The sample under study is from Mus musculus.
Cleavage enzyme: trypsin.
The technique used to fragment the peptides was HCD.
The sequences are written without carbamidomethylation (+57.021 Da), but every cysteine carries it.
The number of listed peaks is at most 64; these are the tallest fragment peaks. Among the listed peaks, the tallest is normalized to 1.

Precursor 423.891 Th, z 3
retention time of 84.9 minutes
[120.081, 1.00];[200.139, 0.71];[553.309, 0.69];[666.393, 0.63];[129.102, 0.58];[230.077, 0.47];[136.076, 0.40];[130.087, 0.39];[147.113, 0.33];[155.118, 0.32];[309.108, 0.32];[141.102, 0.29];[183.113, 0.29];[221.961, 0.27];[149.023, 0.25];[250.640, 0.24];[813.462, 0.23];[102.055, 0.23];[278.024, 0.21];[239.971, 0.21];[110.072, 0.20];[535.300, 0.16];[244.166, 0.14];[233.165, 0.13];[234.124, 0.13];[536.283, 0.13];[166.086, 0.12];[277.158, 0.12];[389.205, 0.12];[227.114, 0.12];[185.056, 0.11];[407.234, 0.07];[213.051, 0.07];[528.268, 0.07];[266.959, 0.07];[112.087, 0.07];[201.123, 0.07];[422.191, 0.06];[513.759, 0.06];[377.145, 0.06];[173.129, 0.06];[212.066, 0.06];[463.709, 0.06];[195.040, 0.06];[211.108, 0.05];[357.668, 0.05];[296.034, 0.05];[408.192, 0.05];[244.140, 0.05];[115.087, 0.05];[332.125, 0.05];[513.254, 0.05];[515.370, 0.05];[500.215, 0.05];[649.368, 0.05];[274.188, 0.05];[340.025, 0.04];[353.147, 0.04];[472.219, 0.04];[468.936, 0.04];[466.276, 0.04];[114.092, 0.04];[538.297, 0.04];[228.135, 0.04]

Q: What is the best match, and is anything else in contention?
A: NIDNFLSRYK
Probability: 0.99
Next best: none in contention

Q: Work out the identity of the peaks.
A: 112.087 [imm. R-NH3], 120.081 [imm. F], 129.102 [y1-H2O], 130.087 [y1-NH3], 136.076 [imm. Y], 147.113 [y1], 173.129 [internal LS-CO], 183.113 [internal LS-H2O], 200.139 [a2], 201.123 [internal LS], 211.108 [b2-NH3], 228.135 [b2], 230.077 [internal DN], 244.140 [internal SR], 277.158 [y4++], 377.145 [internal DNF], 407.234 [y6++], 466.276 [y3], 513.254 [y8-NH3++], 513.759 [y8-NH3++ isotope], 535.300 [y4-H2O], 536.283 [y4-NH3], 553.309 [y4], 649.368 [y5-NH3], 666.393 [y5], 813.462 [y6]

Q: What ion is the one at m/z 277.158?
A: Identity of m/z 277.158: y4++ - the last 4 residues (SRYK), charge 2+.

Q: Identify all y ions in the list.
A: y1, y3, y4, y5 and y6.